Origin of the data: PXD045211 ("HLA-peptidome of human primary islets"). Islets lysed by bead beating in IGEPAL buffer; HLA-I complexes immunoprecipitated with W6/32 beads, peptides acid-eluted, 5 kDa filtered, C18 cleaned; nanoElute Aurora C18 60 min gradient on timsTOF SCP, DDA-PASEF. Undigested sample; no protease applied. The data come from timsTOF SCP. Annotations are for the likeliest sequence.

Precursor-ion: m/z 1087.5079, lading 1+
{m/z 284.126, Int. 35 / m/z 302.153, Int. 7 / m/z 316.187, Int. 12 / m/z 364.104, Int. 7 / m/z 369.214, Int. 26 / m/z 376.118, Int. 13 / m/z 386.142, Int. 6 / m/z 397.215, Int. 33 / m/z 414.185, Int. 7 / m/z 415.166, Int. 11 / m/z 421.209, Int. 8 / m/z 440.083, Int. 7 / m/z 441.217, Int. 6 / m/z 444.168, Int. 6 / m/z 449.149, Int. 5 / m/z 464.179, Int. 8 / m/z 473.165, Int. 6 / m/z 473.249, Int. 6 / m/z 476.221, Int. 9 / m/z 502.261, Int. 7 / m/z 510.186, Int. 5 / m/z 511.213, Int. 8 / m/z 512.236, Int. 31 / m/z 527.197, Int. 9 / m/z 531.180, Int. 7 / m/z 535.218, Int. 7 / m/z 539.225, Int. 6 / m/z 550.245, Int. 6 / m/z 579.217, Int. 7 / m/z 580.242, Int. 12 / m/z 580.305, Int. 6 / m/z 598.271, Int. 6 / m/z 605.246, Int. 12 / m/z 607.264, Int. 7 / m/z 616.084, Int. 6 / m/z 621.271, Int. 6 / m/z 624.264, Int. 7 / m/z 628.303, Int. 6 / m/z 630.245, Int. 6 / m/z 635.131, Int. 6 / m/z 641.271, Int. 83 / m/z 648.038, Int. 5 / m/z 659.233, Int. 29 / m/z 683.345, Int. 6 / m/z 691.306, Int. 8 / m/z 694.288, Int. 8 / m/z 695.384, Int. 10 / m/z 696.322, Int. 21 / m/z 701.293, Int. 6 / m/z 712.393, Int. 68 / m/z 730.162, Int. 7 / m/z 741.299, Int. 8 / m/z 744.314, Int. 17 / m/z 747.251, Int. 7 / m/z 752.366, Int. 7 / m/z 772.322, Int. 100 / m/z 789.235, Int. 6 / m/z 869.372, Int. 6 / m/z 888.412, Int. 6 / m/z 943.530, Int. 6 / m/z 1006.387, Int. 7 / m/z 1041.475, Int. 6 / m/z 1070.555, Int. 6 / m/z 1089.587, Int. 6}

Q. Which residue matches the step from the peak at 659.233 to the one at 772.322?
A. The observed gap, 113.089, agrees with the residue mass of leucine or isoleucine (L/I), 113.084.

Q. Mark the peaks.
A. 284.126 int(PAD), 316.187 y3, 376.118 b3, 397.215 int(PADL), 415.166 int(MPAD), 473.165 b4, 659.233 b6, 712.393 y7, 744.314 a7, 772.322 b7, 869.372 b8

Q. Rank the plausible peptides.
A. DEMPADLPSL
Probability: 0.98

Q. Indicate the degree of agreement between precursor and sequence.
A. The expected m/z is 1087.4976, making the error +9.5 ppm.